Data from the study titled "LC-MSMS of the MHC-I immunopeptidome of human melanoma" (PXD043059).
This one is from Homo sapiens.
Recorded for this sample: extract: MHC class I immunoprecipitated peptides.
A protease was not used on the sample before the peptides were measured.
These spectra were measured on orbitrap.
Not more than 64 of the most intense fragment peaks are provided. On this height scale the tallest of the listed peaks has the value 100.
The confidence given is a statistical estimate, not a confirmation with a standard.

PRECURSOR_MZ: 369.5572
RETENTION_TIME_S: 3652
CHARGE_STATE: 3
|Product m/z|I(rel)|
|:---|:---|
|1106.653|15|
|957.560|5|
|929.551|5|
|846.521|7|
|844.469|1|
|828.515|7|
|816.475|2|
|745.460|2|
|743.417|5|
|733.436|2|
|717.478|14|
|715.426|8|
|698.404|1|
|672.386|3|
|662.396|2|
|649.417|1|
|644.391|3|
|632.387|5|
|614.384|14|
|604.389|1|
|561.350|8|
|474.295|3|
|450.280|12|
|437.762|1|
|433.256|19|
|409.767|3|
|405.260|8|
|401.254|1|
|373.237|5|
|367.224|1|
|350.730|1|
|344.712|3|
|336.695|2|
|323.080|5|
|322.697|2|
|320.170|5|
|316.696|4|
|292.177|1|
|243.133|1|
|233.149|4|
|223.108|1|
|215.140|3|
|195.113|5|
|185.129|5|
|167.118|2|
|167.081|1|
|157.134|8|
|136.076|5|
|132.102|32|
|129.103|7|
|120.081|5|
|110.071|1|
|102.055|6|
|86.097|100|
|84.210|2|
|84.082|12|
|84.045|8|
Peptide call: RYIKALETL (99%)
PTMs: none | Theoretical neutral mass: 1105.6495 Da | Explained intensity: 73% | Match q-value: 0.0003 | Species: Homo sapiens
Ions assigned: 84.045 (imm. E-H2O); 84.082 (imm. K-NH3); 86.097 (imm. L/I); 102.055 (imm. E); 132.102 (y1); 136.076 (imm. Y); 157.134 (internal AL-CO); 185.129 (internal AL); 215.140 (y2-H2O); 233.149 (y2); 243.133 (internal LE); 292.177 (a2); 316.696 (b5++); 320.170 (b2); 373.237 (b6++); 405.260 (a3); 433.256 (b3); 437.762 (b7++); 561.350 (b4); 604.389 (a5); 614.384 (b5-H2O); 632.387 (b5); 717.478 (a6); 745.460 (b6); 957.560 (b8-H2O); 1106.653 (p)